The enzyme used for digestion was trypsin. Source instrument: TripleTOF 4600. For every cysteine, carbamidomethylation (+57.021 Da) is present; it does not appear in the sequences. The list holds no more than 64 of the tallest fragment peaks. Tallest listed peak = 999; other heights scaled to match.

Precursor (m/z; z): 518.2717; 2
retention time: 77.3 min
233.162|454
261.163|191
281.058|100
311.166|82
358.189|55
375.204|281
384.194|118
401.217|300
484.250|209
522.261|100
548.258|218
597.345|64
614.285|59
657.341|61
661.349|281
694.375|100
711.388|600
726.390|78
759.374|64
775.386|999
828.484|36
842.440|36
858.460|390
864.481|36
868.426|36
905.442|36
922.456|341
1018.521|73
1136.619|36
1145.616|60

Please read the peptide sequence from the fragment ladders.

Precursor: m/z 518.2717; charge: 2+; neutral mass: 1034.529 Da.

Reading the y ions from the C-terminus, with water plus a proton (19.018) as the start:
y 401.217: +382.199 = a gap, not read here
y 548.258: +147.041 = M(+15.99)
y 661.349: +113.091 = L/I
y 775.386: +114.037 = N
y 922.456: +147.070 = F
Last y ion to MH+: 113.08 = L/I

Here is the b series, read from the N-terminus and starting from a proton (1.007):
b2 261.163: +260.156 = a gap that may be F + L/I (this step gives no order)
b3 375.204: +114.041 = N

That gives LFNLM(ox)<382.199>; these steps do not settle the rest. Any L could be I.

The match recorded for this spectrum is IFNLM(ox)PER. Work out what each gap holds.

Gap 382.199 -> PER (382.196)
Its calculated mass is 1034.522 Da, and the precursor gives 1034.529.

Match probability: 0.99
Marked peaks: 261.16 b2, 375.20 b3, 384.19 y3-NH3, 401.22 y3, 548.26 y4, 597.35 y5-CH4SO, 661.35 y5, 711.39 y6-CH4SO, 775.39 y6, 858.46 y7-CH4SO, 905.44 y7-NH3, 922.46 y7